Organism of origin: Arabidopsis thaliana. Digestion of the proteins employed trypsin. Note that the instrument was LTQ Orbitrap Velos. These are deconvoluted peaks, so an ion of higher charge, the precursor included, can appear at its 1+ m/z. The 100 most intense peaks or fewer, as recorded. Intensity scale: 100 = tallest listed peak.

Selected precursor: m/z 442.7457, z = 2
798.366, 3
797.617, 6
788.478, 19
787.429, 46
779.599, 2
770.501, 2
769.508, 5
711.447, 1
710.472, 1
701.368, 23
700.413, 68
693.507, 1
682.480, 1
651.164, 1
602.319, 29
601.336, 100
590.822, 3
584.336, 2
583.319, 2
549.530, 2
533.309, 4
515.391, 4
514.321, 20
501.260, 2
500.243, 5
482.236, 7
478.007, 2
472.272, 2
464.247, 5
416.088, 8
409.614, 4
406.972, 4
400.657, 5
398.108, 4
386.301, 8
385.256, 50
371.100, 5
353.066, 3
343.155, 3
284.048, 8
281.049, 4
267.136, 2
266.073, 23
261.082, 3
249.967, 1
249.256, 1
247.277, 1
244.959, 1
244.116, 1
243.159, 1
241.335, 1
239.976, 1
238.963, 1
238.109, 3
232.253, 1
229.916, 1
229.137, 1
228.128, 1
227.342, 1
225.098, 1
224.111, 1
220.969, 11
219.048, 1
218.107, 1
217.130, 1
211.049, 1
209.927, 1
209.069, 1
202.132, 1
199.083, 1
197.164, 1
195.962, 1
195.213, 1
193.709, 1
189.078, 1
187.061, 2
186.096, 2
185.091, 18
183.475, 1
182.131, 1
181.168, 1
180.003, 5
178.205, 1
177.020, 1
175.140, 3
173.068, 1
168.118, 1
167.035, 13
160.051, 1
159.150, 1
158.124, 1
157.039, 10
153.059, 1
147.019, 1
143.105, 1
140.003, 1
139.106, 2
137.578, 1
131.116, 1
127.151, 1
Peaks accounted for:
b2 185.091
b2 isotope 186.096
y3 385.256
b5-H2O 482.236
b5 500.243
y4 514.321
y5-H2O 583.319
y5 601.336
y6 700.413
y7 787.429
Leading candidate: PSVSEPLR
How sure: almost certain
PTMs: none; Elemental formula: C38H65N11O13; Precursor error: +0.6 ppm; Bond coverage: 5 of 7; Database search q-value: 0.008; Precursor neutral mass: 883.477 Da; Order taken from the database: P6-R8